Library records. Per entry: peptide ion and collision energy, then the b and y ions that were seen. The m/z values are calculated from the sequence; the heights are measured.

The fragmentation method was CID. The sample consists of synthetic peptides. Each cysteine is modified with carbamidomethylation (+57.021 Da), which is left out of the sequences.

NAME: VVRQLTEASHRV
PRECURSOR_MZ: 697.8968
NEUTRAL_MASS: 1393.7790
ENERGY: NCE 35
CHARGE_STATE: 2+
#Peak m/z,rel. int.,label
355.245,3,b3
411.246,2,y3
498.278,2,y4
561.307,1,b10(2+)
569.315,16,y5
596.388,1,b5
598.828,4,y10(2+)
639.357,19,b11(2+)
648.363,100,y11(2+)
799.406,4,y7
826.478,14,b7
897.515,3,b8
912.490,4,y8
984.547,5,b9
1040.548,8,y9
1121.606,4,b10

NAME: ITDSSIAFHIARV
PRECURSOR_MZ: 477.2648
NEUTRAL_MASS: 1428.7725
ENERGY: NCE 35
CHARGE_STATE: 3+
#Peak m/z,rel. int.,label
215.139,14,b2
298.187,1,y5(2+)
330.166,1,b3
345.224,2,y3
371.722,1,y6(2+)
407.240,3,y7(2+)
417.198,1,b4
458.309,2,y4
463.782,3,y8(2+)
507.298,4,y9(2+)
550.814,11,y10(2+)
595.367,2,y5
608.328,100,y11(2+)
658.852,41,y12(2+)
742.436,2,y6
813.473,2,y7

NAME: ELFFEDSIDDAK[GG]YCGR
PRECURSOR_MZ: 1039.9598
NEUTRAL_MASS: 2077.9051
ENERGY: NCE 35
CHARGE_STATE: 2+
#Peak m/z,rel. int.,label
390.202,5,b3
392.171,27,y3
537.271,4,b4
555.234,74,y4
606.277,1,y9(2+)
649.793,4,y10(2+)
666.313,6,b5
707.307,7,y11(2+)
762.846,3,b12(2+)
771.828,6,y12(2+)
781.340,9,b6
797.372,46,y5
845.362,32,y13(2+)
868.409,63,y6
918.896,42,y14(2+)
975.439,9,y15(2+)
981.456,8,b8
983.436,83,y7
1096.483,6,b9
1098.463,100,y8
1211.547,38,y9
1282.547,11,b11
1298.579,52,y10
1413.606,46,y11
1524.685,27,b12
1542.649,23,y12
1687.749,7,b13
1689.717,9,y13
1836.786,2,y14
1847.779,3,b14
1904.801,1,b15

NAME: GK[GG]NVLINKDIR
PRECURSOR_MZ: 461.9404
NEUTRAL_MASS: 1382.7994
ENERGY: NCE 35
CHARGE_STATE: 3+
#Peak m/z,rel. int.,label
175.119,2,y1
288.203,97,y2
300.167,6,b2
323.188,5,y5(2+)
370.227,2,b6(2+)
379.730,6,y6(2+)
403.230,4,y3
414.210,2,b3
427.248,1,b7(2+)
436.272,7,y7(2+)
485.806,3,y8(2+)
513.278,4,b4
531.325,4,y4
542.827,40,y9(2+)
548.809,100,b9(2+)
626.362,9,b5
645.368,5,y5
663.896,4,y10(2+)
739.446,5,b6
758.452,2,y6
871.536,1,y7

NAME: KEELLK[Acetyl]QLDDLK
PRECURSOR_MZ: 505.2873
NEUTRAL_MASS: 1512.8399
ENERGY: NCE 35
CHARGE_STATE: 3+
#Peak m/z,rel. int.,label
147.113,2,y1
188.116,7,y3(2+)
245.629,19,y4(2+)
258.145,3,b2
260.197,25,y2
302.171,5,y5(2+)
307.181,4,b5(2+)
366.200,13,y6(2+)
375.224,6,y3
387.187,6,b3
392.234,100,b6(2+)
451.253,44,y7(2+)
456.263,36,b7(2+)
490.251,56,y4
500.271,4,b4
512.805,5,b8(2+)
564.337,6,y9(2+)
570.319,6,b9(2+)
603.335,41,y5
613.356,33,b5
627.832,25,b10(2+)
628.858,8,y10(2+)
684.374,19,b11(2+)
693.380,5,y11(2+)
731.393,71,y6
783.461,15,b6
901.499,4,y7
911.520,6,b7
1024.604,1,b8

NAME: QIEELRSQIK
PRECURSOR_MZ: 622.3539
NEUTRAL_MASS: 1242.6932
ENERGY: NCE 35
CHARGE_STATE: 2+
#Peak m/z,rel. int.,label
242.150,3,b2
260.197,10,y2
371.193,13,b3
372.740,1,y6(2+)
385.214,2,b6(2+)
428.730,6,b7(2+)
437.261,1,y7(2+)
475.287,2,y4
492.759,5,b8(2+)
500.235,2,b4
501.783,3,y8(2+)
549.301,3,b9(2+)
558.325,8,y9(2+)
613.319,100,b5
769.420,2,b6
856.452,7,b7
984.511,38,b8
1002.558,2,y8
1097.595,27,b9
1115.642,5,y9

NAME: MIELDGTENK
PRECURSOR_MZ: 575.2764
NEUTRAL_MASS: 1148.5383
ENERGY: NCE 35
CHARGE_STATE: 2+
#Peak m/z,rel. int.,label
245.132,22,b2
261.156,4,y2
374.174,20,b3
390.198,3,y3
453.214,2,y8(2+)
487.258,10,b4
491.246,3,y4
509.756,5,y9(2+)
548.267,22,y5
602.285,11,b5
659.307,2,b6
663.294,30,y6
760.355,3,b7
776.378,37,y7
889.397,4,b8
905.421,100,y8
1003.440,2,b9
1018.505,8,y9